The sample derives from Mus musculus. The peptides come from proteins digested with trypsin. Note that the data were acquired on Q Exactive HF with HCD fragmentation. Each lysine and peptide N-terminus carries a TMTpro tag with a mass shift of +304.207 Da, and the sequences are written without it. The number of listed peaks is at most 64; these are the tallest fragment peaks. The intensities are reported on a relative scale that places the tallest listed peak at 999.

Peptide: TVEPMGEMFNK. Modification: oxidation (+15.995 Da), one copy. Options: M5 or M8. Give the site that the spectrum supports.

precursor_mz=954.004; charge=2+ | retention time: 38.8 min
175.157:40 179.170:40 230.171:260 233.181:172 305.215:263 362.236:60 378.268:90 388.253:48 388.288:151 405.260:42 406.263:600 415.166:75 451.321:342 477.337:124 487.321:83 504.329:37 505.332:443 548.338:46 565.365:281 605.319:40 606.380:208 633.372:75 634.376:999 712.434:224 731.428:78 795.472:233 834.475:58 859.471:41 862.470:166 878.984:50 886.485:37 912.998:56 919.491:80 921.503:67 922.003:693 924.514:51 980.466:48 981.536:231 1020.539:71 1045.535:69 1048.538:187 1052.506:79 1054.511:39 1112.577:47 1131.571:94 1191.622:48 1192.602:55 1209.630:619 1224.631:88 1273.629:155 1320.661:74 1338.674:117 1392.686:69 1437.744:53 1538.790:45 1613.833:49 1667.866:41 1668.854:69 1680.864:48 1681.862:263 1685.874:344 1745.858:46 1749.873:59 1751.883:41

The assignment to M8 agrees with b5 at 862.470, b6 at 919.491 and b7 at 1048.538, while the assignment to M5 does not. The residue carrying it is M8: TVEPMGEM(ox)FNK.

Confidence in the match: 99%
Interpreted peaks: 305.22: tag ion, 378.27: a1, 406.26: b1, 415.17: internal EPMG, 451.32: y1, 477.34: a2, 487.32: b2-H2O, 505.33: b2, 548.34: y2-NH3, 565.37: y2, 606.38: a3, 634.38: b3, 712.43: y3, 731.43: b4, 795.47: y4-CH4SO, 834.48: a5, 859.47: y4, 862.47: b5, 919.49: b6, 922.00: prec-CH4SO++, 924.51: y5-CH4SO, 981.54: y6-CH4SO, 1020.54: a7, 1045.54: y6, 1048.54: b7, 1112.58: y7-CH4SO, 1131.57: b8-CH4SO, 1209.63: y8-CH4SO, 1273.63: y8, 1338.67: y9-CH4SO, 1392.69: b10-CH4SO, 1437.74: y10-CH4SO